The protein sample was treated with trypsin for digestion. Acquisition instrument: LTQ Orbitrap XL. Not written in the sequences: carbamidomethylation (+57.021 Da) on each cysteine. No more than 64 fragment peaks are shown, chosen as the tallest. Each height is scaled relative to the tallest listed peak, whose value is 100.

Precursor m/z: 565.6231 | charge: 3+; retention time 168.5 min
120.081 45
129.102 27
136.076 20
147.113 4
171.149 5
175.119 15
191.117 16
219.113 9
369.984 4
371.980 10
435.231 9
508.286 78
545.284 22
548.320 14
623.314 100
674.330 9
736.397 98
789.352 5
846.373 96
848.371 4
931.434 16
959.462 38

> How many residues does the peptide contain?
The peptide is 15 residues long.

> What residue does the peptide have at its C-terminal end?
Arginine (R).

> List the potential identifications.
RMSGLEDGIIDGLYR - 0.99

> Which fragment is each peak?
175.119 y(1)
508.286 y(4)
623.314 y(5)
736.397 y(6)
545.284 b(5)
674.330 b(6)
789.352 b(7)
846.373 b(8)
959.462 b(9)
136.076 imm(Y)

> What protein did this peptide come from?
Dyp-type peroxidase family protein (PP_3248, Q88HV5), residues 245 to 259.